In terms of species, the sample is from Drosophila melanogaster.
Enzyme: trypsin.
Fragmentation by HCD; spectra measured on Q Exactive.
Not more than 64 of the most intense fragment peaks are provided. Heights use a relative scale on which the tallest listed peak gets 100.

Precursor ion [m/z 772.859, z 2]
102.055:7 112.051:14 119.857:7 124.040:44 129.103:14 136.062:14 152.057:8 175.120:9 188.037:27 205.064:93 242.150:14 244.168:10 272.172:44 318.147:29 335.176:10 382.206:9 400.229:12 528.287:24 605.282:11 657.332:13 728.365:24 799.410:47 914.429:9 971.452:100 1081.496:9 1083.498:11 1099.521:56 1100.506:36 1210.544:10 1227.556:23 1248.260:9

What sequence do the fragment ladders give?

A neutral mass of 1543.703 Da follows from the precursor at m/z 772.859 with charge 2+.

Here is the y series, read from the C-terminus and starting from water plus a proton (19.018):
y1 175.120: +156.102 = R
y2 272.172: +97.052 = P
y3 400.229: +128.057 = Q
y4 528.287: +128.058 = Q
y5 657.332: +129.045 = E
y6 728.365: +71.033 = A
y7 799.410: +71.045 = A
y8 914.429: +115.019 = D
y9 971.452: +57.023 = G
y10 1099.521: +128.069 = Q
Last y ion to whole peptide (MH+): 445.19 = a gap, left open

The b series goes from the N-terminus, and its starting value is a proton (1.007):
b2 205.064: +204.057 = a gap, perhaps C + T, or G + M(+15.99)
b3 318.147: +113.083 = L/I

Across the two ladders, b 318.147 to the complement of y 1099.521: 128.05 = Q

From these steps alone: [204.057]LQQGDAAEQQPR. L = Leu or Ile.

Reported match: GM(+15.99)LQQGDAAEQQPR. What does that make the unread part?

The gap of 204.057 is GM(+15.99), calculated 204.057.
Whole peptide: calculated 1543.705 Da, measured 1543.703.

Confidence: 0.99
Marked peaks: imm E 102.055; y1 175.120; b2 205.064; LQ internal 242.150; y2 272.172; b3 318.147; b4-CH4SO 382.206; y3 400.229; y4 528.287; y11-H2O++ 605.282; y5 657.332; y6 728.365; y7 799.410; y8 914.429; y9 971.452; y10-H2O 1081.496; y10 1099.521; y11-NH3 1210.544; y11 1227.556